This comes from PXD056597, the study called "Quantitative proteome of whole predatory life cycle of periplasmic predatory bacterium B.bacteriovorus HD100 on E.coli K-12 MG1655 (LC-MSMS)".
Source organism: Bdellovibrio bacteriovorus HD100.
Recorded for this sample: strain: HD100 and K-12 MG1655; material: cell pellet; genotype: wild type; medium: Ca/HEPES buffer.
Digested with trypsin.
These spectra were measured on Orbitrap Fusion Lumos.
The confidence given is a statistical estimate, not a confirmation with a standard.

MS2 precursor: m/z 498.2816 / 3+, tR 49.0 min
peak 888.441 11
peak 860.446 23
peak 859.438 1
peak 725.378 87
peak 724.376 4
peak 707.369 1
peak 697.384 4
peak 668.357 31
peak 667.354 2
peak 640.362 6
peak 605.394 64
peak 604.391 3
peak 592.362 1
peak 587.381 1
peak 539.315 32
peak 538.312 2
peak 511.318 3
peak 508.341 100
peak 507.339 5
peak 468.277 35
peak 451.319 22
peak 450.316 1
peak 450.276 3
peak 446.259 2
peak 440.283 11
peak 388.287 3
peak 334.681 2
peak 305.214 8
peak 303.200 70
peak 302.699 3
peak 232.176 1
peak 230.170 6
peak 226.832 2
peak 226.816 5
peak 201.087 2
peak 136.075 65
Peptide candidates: {"(tmtpro)-YAEGYPGK(tmtpro)": "99%"}
PTMs: a TMTpro tag on the N-terminus and a TMTpro tag on K8
Chemical formula: C57[13C]14H107N11[15N]4O19
Monoisotopic mass: 1491.8219 Da
Bonds covered: 7 of 7
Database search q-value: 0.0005
Precursor neutral mass: 1491.823 Da
Order taken from the database: none
What each peak is:
m/z 136.08: imm Y
m/z 201.09: internal AE
m/z 303.20: y3(2+)
m/z 305.21: tag ion
m/z 440.28: a1
m/z 451.32: y1
m/z 468.28: b1
m/z 508.34: y2
m/z 511.32: a2
m/z 539.32: b2
m/z 587.38: y3-H2O
m/z 605.39: y3
m/z 640.36: a3
m/z 668.36: b3
m/z 697.38: a4
m/z 707.37: b4-H2O
m/z 725.38: b4
m/z 860.45: a5
m/z 888.44: b5